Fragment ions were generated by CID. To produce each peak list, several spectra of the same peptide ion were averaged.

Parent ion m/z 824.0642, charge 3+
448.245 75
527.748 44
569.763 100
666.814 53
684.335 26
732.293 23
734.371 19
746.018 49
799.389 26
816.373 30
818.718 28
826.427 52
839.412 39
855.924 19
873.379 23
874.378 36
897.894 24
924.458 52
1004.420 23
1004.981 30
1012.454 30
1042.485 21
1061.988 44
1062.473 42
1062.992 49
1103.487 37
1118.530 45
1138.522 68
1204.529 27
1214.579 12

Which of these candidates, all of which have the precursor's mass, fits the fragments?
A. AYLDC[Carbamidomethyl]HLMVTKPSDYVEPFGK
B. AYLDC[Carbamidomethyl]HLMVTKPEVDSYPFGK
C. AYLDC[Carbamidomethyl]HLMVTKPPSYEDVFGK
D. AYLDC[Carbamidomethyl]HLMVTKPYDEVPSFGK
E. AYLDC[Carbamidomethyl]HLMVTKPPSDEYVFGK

Option A, AYLDC[Carbamidomethyl]HLMVTKPSDYVEPFGK. How many b and y ions does each candidate match? 17 for A, 14 for B, 13 for C, 13 for D and 13 for E.

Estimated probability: 99%
Fragment ions: 448.25 -> y4+ | 569.76 -> y10++ | 666.81 -> b11++ | 684.34 -> y12++ | 746.02 -> y19+++ | 799.39 -> y14++ | 816.37 -> b14++ | 839.41 -> y7+ | 855.92 -> y15++ | 873.38 -> b7+ | 897.89 -> b15++ | 924.46 -> y16++ | 1004.42 -> b8+ | 1061.99 -> y18++ | 1062.47 -> y18++ isotope | 1062.99 -> y18++ 2nd isotope | 1103.49 -> b9+ | 1118.53 -> y19++ | 1138.52 -> y10+ | 1204.53 -> b10+